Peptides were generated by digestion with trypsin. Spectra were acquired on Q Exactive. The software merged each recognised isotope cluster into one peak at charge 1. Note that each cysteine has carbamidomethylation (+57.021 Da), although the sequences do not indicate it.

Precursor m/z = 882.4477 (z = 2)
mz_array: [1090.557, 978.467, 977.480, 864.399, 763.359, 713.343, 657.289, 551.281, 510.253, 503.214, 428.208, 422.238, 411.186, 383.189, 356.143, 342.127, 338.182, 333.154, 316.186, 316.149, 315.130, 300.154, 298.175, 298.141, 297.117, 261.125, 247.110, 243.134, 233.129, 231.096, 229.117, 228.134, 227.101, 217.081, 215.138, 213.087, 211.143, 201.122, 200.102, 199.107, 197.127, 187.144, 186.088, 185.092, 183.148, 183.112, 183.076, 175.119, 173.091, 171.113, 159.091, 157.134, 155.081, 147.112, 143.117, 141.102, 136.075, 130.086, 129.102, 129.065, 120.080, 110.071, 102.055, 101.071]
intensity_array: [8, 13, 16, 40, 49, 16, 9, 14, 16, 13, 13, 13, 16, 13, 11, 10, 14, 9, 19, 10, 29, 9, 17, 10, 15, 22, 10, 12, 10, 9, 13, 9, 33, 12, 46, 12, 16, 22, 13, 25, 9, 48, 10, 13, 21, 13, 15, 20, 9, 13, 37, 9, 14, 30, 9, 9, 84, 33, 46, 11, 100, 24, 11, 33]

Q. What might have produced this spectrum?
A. QADLVM[Oxidation]ILTPDEFQK
How sure: 99%

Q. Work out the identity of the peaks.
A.
101.071: a1+
102.055: immonium E
120.080: immonium F
129.102: y1-H2O+
130.086: y1-NH3+
147.112: y1+
183.076: b2-NH3+
200.102: b2+
297.117: b3-H2O+
300.154: int. ADL
315.130: b3+
342.127: int. PDE
411.186: b4-NH3+
422.238: y3+
428.208: b4+
510.253: b5-NH3+
551.281: y4+
657.289: b6-NH3+
763.359: y6+
864.399: y7+
977.480: y8+
1090.557: y9+

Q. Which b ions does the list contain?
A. b2, b3 and b4.

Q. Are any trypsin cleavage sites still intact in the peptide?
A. Zero.